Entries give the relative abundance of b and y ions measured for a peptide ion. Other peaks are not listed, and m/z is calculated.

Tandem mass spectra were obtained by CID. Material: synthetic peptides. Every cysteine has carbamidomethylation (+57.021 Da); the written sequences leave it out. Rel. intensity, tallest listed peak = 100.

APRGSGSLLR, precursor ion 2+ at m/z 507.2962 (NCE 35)
169.097 3 b2
175.119 61 y1
235.130 1 b5²⁺
273.174 1 y5²⁺
288.203 5 y2
307.156 12 b7²⁺
325.198 15 b3
345.201 2 y7²⁺
363.698 6 b8²⁺
382.220 3 b4
401.287 8 y3
420.240 6 b9²⁺
423.251 53 y8²⁺
469.252 12 b5
471.778 26 y9²⁺
488.319 6 y4
526.273 3 b6
545.341 13 y5
613.305 13 b7
632.373 13 y6
689.394 100 y7
726.389 74 b8
839.473 91 b9
845.495 1 y8
942.548 1 y9

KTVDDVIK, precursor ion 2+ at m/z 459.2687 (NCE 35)
147.113 7 y1
230.150 2 b2
260.197 4 y2
295.163 1 y5²⁺
329.218 1 b3
359.265 20 y3
386.216 1 b7²⁺
395.221 1 y7²⁺
444.245 12 b4
474.292 17 y4
559.272 12 b5
589.319 8 y5
658.341 6 b6
688.388 33 y6
771.425 29 b7
789.435 100 y7

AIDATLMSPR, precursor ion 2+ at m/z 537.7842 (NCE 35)
175.119 13 y1
185.128 15 b2
272.172 45 y2
300.155 9 b3
302.168 1 y5²⁺
359.204 90 y3
371.193 15 b4
388.210 4 y7²⁺
472.240 49 b5
490.244 100 y4
502.266 14 y9²⁺
585.324 57 b6
603.328 54 y5
704.376 28 y6
716.365 66 b7
775.413 13 y7
803.397 41 b8
890.440 47 y8
900.450 8 b9

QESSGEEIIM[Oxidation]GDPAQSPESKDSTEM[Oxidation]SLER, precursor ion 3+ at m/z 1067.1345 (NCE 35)
304.162 1 y2
326.160 1 y5²⁺
345.140 1 b3
390.681 1 y6²⁺
417.246 1 y3
432.173 1 b4
441.205 1 y7²⁺
489.194 1 b5
504.278 1 y4
542.235 1 y9²⁺
606.282 1 y10²⁺
618.237 5 b6
649.798 3 y11²⁺
651.313 1 y5
714.320 2 y12²⁺
747.279 2 b7
762.846 17 y13²⁺
780.356 2 y6
806.362 26 y14²⁺
860.363 2 b8
870.391 5 y15²⁺
881.403 3 y7
905.910 2 y16²⁺
954.436 100 y17²⁺
968.435 7 y8
973.447 3 b9
1011.950 8 y18²⁺
1040.460 85 y19²⁺
1083.462 4 y9
1113.978 38 y20²⁺
1116.484 2 b21²⁺
1120.483 3 b10
1170.520 45 y21²⁺
1177.504 1 b11
1210.524 3 b23²⁺
1211.557 2 y10
1227.062 17 y22²⁺
1291.583 16 y23²⁺
1292.531 14 b12
1298.589 1 y11
1348.563 1 b25²⁺
1356.105 2 y24²⁺
1392.079 1 b26²⁺
1460.621 1 b14
1513.142 2 b28²⁺
1524.685 1 y13
1536.169 1 y28²⁺
1588.680 2 b15
1611.717 1 y14
1810.812 1 y16
1907.865 1 y17
1988.839 1 b19

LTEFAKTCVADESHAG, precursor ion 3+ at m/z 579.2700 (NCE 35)
186.087 1 y4²⁺
215.139 7 b2
284.135 2 y3
308.122 1 y6²⁺
343.641 4 y7²⁺
344.182 3 b3
371.167 4 y4
393.175 2 y8²⁺
396.219 2 b7²⁺
473.190 5 y9²⁺
476.234 5 b8²⁺
491.250 4 b4
500.210 7 y5
523.714 6 y10²⁺
525.768 12 b9²⁺
561.287 35 b10²⁺
562.287 12 b5
587.761 3 y11²⁺
615.237 12 y6
618.800 3 b11²⁺
623.280 14 y12²⁺
683.321 3 b12²⁺
686.274 15 y7
690.382 1 b6
696.814 34 y13²⁺
761.336 100 y14²⁺
785.342 2 y8
791.430 1 b7
795.367 4 b14²⁺
811.859 17 y15²⁺
945.373 2 y9
951.460 2 b8
1046.421 1 y10
1050.529 1 b9
1121.566 1 b10

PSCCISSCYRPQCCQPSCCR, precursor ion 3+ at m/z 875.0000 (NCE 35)
248.094 1 y3²⁺
335.150 1 y2
340.136 1 y5²⁺
345.123 2 b3
404.165 1 y6²⁺
484.181 1 y7²⁺
495.180 2 y3
505.153 5 b4
564.196 2 y8²⁺
582.212 2 y4
618.237 5 b5
628.225 1 y9²⁺
636.252 4 b10²⁺
676.752 4 y10²⁺
679.265 13 y5
705.269 3 b6
754.802 15 y11²⁺
792.302 5 b7
807.324 1 y6
828.823 4 b13²⁺
836.334 13 y12²⁺
908.838 2 b14²⁺
916.349 15 y13²⁺
952.332 1 b8
959.865 29 y14²⁺
967.354 3 y7
972.868 6 b15²⁺
1003.381 100 y15²⁺
1021.394 2 b16²⁺
1059.923 34 y16²⁺
1115.396 1 b9
1127.385 3 y8
1139.939 21 y17²⁺
1144.925 1 b18²⁺
1219.954 33 y18²⁺
1224.941 2 b19²⁺
1255.443 1 y9
1263.470 28 y19²⁺
1271.497 2 b10
1352.496 3 y10
1368.549 1 b11
1496.608 1 b12
1508.597 1 y11
1816.669 1 b14
1944.728 1 b15